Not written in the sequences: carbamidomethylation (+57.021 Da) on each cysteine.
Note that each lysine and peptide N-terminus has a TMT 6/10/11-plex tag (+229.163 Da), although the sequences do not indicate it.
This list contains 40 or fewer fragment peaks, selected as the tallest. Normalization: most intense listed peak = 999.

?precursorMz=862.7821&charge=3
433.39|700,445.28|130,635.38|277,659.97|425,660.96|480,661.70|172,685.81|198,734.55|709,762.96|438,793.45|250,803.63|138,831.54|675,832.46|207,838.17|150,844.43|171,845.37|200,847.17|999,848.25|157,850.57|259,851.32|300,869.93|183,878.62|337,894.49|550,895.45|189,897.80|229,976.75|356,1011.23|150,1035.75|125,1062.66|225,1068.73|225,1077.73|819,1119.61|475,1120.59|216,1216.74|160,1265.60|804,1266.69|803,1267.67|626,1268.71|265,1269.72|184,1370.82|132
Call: SQPNHTPAGPPGPSSNPVSN(+0.98)GK (prob. 0.98)
Error: +0.2 ppm
Explained intensity: 57%
Cleavages seen: 7 of 21
Species: Homo sapiens
Observed mass: 2585.324 Da
Order not fixed by the main ion series: S1-Q2, P3-H5, P7-A8, G9-N16, P17-V18, S19-N20, G21-K22
Assignments:
ion	m/z
y_2	433.39
y_4	635.38
y_6	831.54
y_14++	762.96
y_16++	847.17
y_17++	897.80
b_2	445.28
b_5	793.45
b_6	894.49
b_8	1062.66
b_16++	878.62
b_18++	976.75
b_20++	1077.73
y_16-H2O++	838.17
b_19-H2O++	1011.23
b_20-H2O++	1068.73
y_12++ or b_12++	685.81
b_16-NH3++ or b_16-H2O++	869.93
y_9 or b_9	1119.61
y_10 or b_10	1216.74
y_12 or b_12	1370.82
y_6 M+1	832.46
b_6 M+1	895.45

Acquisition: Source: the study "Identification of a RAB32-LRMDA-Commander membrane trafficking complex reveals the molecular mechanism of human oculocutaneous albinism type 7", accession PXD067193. This sample is of Homo sapiens origin. The sample: material: GFP-trap pulldown from cultured cells; treatment: GFP-trap pull-down; method: TMT 10plex, high-pH fractionated, SPS-MS3, Proteome Discoverer result file. Digestion protease: trypsin. Tandem mass spectra were obtained by CID. MS2 resolution: low (0.5 m/z tolerance).